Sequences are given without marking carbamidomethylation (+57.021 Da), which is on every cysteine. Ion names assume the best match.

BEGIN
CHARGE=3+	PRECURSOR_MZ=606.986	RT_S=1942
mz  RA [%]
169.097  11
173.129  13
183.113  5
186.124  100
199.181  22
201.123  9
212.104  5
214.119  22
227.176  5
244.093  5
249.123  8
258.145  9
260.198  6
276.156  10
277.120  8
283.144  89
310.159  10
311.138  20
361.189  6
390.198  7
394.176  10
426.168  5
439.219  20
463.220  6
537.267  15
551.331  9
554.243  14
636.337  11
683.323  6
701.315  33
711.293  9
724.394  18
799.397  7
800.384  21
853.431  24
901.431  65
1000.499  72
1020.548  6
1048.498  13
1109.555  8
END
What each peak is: 199.181 a2; 227.176 b2; 258.145 y2-H2O; 276.156 y2; 310.159 y5-NH3++; 390.198 y3; 537.267 y4; 636.337 y5; 683.323 y11++; 799.397 y6; 853.431 y14++; 1020.548 b9
Possible peptides:
1. LLNLHSVNEYVFNEK	0.99
Chemical formula: C83H127N21O25
Calculated monoisotopic mass: 1817.9312 Da
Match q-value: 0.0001
Probable co-eluting peptide: YFTVFDYEK/2 at m/z 606.29, with 311.138 b2; 439.219 y3; 554.243 y4; 701.315 y5; 800.384 y6; 901.431 y7; 1048.498 y8

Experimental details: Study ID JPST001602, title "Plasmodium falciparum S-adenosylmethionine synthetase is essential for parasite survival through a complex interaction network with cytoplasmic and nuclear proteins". Experimental condition: organism: Plasmodium falciparum; strain: NF54; extract: streptavidin pull-down of biotinylated proteins; method: nanoLC-MS/MS Orbitrap Exploris 480 DDA positive mode. Protease: trypsin. The spectra were recorded with HCD fragmentation.